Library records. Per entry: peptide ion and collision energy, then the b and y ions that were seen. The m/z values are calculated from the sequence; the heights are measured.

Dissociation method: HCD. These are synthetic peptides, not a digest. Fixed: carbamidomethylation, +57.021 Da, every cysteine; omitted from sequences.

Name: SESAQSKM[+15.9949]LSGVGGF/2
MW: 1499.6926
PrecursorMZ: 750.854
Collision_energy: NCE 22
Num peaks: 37
166.086 51 y1
217.082 22 b2
223.108 21 y2
280.129 100 y3
304.114 15 b3
375.151 11 b4
379.198 24 y4
433.190 1 b8^2+
436.219 44 y5
489.732 2 b9^2+
503.210 20 b5
523.251 45 y6
533.248 7 b10^2+
561.758 41 b11^2+
563.782 6 y11^2+
590.242 12 b6
599.300 7 y12^2+
611.293 97 b12^2+
636.335 14 y7
639.803 64 b13^2+
642.816 26 y13^2+
668.314 61 b14^2+
707.338 1 y14^2+
718.337 7 b7
783.371 7 y8
865.372 8 b8
911.466 11 y9
978.456 31 b9
998.498 28 y10
1065.488 31 b10
1122.510 20 b11
1126.556 13 y11
1197.593 4 y12
1221.578 52 b12
1278.599 4 b13
1284.625 7 y13
1335.621 3 b14

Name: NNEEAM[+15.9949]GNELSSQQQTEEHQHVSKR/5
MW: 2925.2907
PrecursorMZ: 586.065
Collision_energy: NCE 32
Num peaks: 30
175.119 23 y1
229.093 29 b2
303.214 4 y2
358.136 19 b3
390.246 24 y3
417.546 3 y10^3+
446.249 17 y7^2+
487.178 19 b4
489.314 13 y4
502.918 4 y12^3+
510.770 19 y8^2+
545.605 9 y13^3+
558.215 33 b5
574.615 12 y14^3+
575.292 39 y9^2+
603.626 29 y15^3+
625.815 100 y10^2+
641.321 13 y16^3+
689.845 51 y11^2+
705.251 10 b6
753.874 62 y12^2+
817.903 18 y13^2+
861.419 29 y14^2+
876.315 4 b8
891.491 10 y7
904.935 62 y15^2+
961.477 9 y16^2+
1005.358 12 b9
1020.533 4 y8
1250.624 4 y10

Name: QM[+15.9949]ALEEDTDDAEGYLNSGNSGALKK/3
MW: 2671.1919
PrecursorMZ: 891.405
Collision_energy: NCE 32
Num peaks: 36
147.113 19 y1
275.208 25 y2
276.101 21 b2
347.138 17 b3
388.292 12 y3
431.243 4 y9^2+
459.329 8 y4
460.222 10 b4
488.265 9 y10^2+
516.350 18 y5
544.807 12 y11^2+
589.265 13 b5
603.382 21 y6
626.338 9 y12^2+
654.849 14 y13^2+
717.425 8 y7
718.308 8 b6
719.370 4 y14^2+
754.889 5 y15^2+
774.447 43 y8
812.402 13 y16^2+
833.335 16 b7
861.479 64 y9
920.440 15 y18^2+
975.522 100 y10
977.953 11 y19^2+
1042.474 10 y20^2+
1088.606 69 y11
1106.996 13 y21^2+
1163.538 7 y22^2+
1164.436 11 b10
1251.669 18 y12
1308.691 57 y13
1437.733 23 y14
1508.770 10 y15
1623.797 6 y16

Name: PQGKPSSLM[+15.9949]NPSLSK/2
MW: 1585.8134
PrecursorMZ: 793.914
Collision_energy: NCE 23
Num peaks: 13
226.119 45 b2
234.145 6 y2
283.140 5 b3
411.235 76 b4
531.314 6 y5
677.345 8 b13^2+
681.358 24 y13^2+
720.861 8 b14^2+
942.471 6 b9
1056.514 6 b10
1079.540 4 y10
1176.593 100 y11
1361.709 13 y13

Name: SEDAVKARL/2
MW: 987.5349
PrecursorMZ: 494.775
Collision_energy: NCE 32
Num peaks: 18
132.102 4 y1
217.082 54 b2
244.171 2 y4^2+
288.203 6 y2
293.705 7 y5^2+
329.224 16 y6^2+
332.109 58 b3
359.240 27 y3
386.737 46 y7^2+
403.146 26 b4
429.227 8 b8^2+
451.259 15 y8^2+
487.335 81 y4
502.214 2 b5
586.404 51 y5
657.441 46 y6
772.468 100 y7
901.510 4 y8

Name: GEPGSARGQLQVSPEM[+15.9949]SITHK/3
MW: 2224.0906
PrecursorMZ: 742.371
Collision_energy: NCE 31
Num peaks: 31
147.113 8 y1
187.071 42 b2
284.172 20 y2
341.146 2 b4
385.219 28 y3
431.210 4 y7^2+
477.244 4 b10^2+
479.737 71 y8^2+
523.253 42 y9^2+
572.787 4 y10^2+
585.336 13 y5
590.807 6 b12^2+
634.323 4 b13^2+
636.816 2 y11^2+
655.316 7 b7
712.337 2 b8
732.371 13 y6
840.396 8 b9
861.413 16 y7
863.949 3 y15^2+
942.983 5 y17^2+
953.480 15 b10
958.466 100 y8
971.494 22 y18^2+
1020.021 62 y19^2+
1045.498 60 y9
1081.538 40 b11
1144.567 24 y10
1180.607 7 b12
1267.639 9 b13
1272.625 2 y11

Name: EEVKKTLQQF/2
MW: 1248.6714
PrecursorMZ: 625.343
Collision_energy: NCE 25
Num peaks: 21
166.086 8 y1
259.092 60 b2
294.145 57 y2
358.161 18 b3
422.203 13 y3
446.766 6 y7^2+
478.774 9 b8^2+
486.256 4 b4
496.300 100 y8^2+
535.287 6 y4
542.803 69 b9^2+
560.822 28 y9^2+
614.351 12 b5
636.335 7 y5
715.398 8 b6
764.430 34 y6
828.483 15 b7
892.525 32 y7
956.541 38 b8
991.594 19 y8
1084.600 1 b9

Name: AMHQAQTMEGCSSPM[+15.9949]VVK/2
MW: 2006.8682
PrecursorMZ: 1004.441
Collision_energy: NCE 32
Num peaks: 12
246.181 35 y2
340.144 100 b3
468.202 63 b4
539.240 45 b5
589.338 47 y5
667.298 26 b6
899.386 29 b8
903.403 45 y16^2+
980.454 29 y9
1109.497 34 y10
1341.585 33 y12
1419.545 56 b13